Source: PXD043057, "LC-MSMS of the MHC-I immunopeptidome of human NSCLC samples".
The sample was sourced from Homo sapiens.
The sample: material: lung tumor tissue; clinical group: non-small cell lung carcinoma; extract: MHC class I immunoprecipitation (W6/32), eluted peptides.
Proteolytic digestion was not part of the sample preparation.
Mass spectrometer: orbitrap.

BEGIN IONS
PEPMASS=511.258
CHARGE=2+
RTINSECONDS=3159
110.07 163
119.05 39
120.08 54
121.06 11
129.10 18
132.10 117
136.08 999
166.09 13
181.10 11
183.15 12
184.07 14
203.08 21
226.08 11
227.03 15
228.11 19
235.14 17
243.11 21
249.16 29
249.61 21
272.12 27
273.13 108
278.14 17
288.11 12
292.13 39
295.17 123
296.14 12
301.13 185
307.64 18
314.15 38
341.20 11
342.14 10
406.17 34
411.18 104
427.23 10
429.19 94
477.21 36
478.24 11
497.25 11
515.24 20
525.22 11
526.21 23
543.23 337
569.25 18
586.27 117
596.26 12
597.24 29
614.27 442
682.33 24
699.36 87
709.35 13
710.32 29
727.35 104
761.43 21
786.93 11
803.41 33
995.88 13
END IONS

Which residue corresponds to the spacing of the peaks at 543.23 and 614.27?
The difference is 71.04, which corresponds to alanine (A), residue mass 71.04.

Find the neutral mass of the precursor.
Taking the proton mass 1.00728 off the m/z and then multiplying by 2 gives 1020.501 Da.

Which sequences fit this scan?
HYQNALYL
ID confidence: very high, 99%
Also possible: none

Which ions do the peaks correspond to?
132.10 is y_1 | 295.17 is y_2 | 301.13 is b_2 | 429.19 is b_3 | 543.23 is b_4 | 272.12 is b_4(2+) | 614.27 is b_5 | 307.64 is b_5(2+) | 727.35 is b_6 | 411.18 is b_3-H2O | 525.22 is b_4-H2O | 526.21 is b_4-NH3 | 596.26 is b_5-H2O | 597.24 is b_5-NH3 | 709.35 is b_6-H2O | 710.32 is b_6-NH3 | 273.13 is a_2 | 515.24 is a_4 | 586.27 is a_5 | 699.36 is a_6 | 243.11 is int. QN | 292.13 is int. YQ | 314.15 is int. QNA | 406.17 is int. YQN | 427.23 is int. QNAL | 477.21 is int. YQNA | 110.07 is H immonium | 136.08 is Y immonium